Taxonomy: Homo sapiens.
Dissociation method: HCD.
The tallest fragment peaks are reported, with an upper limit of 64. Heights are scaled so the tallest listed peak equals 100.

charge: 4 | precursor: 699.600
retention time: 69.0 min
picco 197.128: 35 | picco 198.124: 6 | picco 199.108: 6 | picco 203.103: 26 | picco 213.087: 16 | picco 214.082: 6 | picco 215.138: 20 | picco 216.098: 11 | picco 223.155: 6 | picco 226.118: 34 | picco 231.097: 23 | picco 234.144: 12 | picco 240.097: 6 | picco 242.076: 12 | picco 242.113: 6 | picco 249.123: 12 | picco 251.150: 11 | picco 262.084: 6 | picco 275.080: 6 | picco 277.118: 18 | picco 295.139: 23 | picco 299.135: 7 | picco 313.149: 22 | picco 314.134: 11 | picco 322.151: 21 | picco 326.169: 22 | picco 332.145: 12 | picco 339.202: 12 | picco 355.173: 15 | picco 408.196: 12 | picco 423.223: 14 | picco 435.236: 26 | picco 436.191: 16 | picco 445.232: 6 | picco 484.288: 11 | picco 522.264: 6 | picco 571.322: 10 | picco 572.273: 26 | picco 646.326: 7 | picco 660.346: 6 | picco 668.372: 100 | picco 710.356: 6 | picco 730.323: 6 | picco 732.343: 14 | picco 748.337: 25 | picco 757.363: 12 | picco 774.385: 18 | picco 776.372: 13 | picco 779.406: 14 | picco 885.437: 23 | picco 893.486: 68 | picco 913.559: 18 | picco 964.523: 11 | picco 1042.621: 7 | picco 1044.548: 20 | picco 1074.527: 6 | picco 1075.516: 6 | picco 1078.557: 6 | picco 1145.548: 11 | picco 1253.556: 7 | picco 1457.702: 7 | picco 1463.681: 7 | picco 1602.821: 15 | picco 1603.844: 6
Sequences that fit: {"ITETPSQPN(+0.98)SHPIQWNAPQPSHISK": "possible", "ITETPSQPNSHPIQ(+0.98)WNAPQPSHISK": "unlikely", "ITETPSQPNSHPIQWNAPQPSHISK picked at isotope +1": "unlikely", "ITETPSQ(+0.98)PNSHPIQWNAPQPSHISK": "unlikely"}
Taxon: Homo sapiens
Assignments (top candidate):
picco 197.128: 35 <b2-H2O> | picco 198.124: 6 <?> | picco 199.108: 6 <?> | picco 203.103: 26 <?> | picco 213.087: 16 <?> | picco 214.082: 6 <?> | picco 215.138: 20 <b2> | picco 216.098: 11 <?> | picco 223.155: 6 <?> | picco 226.118: 34 <?> | picco 231.097: 23 <?> | picco 234.144: 12 <y2> | picco 240.097: 6 <?> | picco 242.076: 12 <?> | picco 242.113: 6 <?> | picco 249.123: 12 <?> | picco 251.150: 11 <?> | picco 262.084: 6 <?> | picco 275.080: 6 <?> | picco 277.118: 18 <?> | picco 295.139: 23 <internal PSQ-H2O> | picco 299.135: 7 <?> | picco 313.149: 22 <internal PSQ> | picco 314.134: 11 <internal TET-H2O> | picco 322.151: 21 <internal SHP> | picco 326.169: 22 <b3-H2O> | picco 332.145: 12 <internal TET> | picco 339.202: 12 <internal PIQ> | picco 355.173: 15 <?> | picco 408.196: 12 <?> | picco 423.223: 14 <?> | picco 435.236: 26 <internal SHPI> | picco 436.191: 16 <?> | picco 445.232: 6 <b4> | picco 484.288: 11 <y4> | picco 522.264: 6 <internal PSHIS> | picco 571.322: 10 <y5> | picco 572.273: 26 <?> | picco 646.326: 7 <?> | picco 660.346: 6 <internal PQPSHI> | picco 668.372: 100 <y6> | picco 710.356: 6 <internal PIQWNA> | picco 730.323: 6 <?> | picco 732.343: 14 <?> | picco 748.337: 25 <?> | picco 757.363: 12 <b7> | picco 774.385: 18 <?> | picco 776.372: 13 <?> | picco 779.406: 14 <y7-NH3> | picco 885.437: 23 <?> | picco 893.486: 68 <y8> | picco 913.559: 18 <?> | picco 964.523: 11 <y9> | picco 1042.621: 7 <?> | picco 1044.548: 20 <?> | picco 1074.527: 6 <?> | picco 1075.516: 6 <y19-NH3²⁺> | picco 1078.557: 6 <y10> | picco 1145.548: 11 <?> | picco 1253.556: 7 <?> | picco 1457.702: 7 <?> | picco 1463.681: 7 <?> | picco 1602.821: 15 <y14> | picco 1603.844: 6 <?>